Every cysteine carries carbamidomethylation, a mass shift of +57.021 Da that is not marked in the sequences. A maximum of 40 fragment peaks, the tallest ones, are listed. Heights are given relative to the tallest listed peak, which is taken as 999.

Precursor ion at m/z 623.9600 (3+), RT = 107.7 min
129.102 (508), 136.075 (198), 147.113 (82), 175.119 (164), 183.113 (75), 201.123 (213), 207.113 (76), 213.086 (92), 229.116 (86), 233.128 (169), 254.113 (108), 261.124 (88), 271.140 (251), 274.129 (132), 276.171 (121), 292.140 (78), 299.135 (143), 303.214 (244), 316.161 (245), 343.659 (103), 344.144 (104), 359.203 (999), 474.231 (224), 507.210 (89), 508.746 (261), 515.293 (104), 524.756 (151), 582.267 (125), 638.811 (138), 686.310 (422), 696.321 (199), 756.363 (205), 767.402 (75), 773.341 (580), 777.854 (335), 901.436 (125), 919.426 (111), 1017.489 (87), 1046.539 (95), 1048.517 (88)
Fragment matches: 136.08 is Y immonium, 175.12 is y1, 201.12 is int. DL-CO, 213.09 is int. PD, 229.12 is int. DL, 276.17 is int. FK, 299.14 is b3-NH3, 316.16 is b3, 343.66 is y6 2+, 344.14 is int. DLD, 359.20 is y3, 474.23 is y4, 507.21 is int. YDLD, 524.76 is y9 2+, 582.27 is y10 2+, 638.81 is y11 2+, 686.31 is y6, 696.32 is y12 2+, 773.34 is y7, 777.85 is y13 2+, 901.44 is y8
Proposed sequence: (carb)-SGKYDLDFKSPDDPSR
ID confidence: very strong
Elemental formula: C80H120N22O30; Calculated monoisotopic mass: 1868.8541 Da; Matched intensity: 63%; Stretches of unproven order: S1-K3, P11-D12, P14-S15

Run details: Organism: Homo sapiens. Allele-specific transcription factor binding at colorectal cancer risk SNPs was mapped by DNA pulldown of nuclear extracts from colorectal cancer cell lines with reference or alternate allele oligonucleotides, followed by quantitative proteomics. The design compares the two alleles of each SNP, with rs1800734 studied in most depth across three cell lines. Proteolysis: trypsin. For these spectra the fragmentation method was HCD.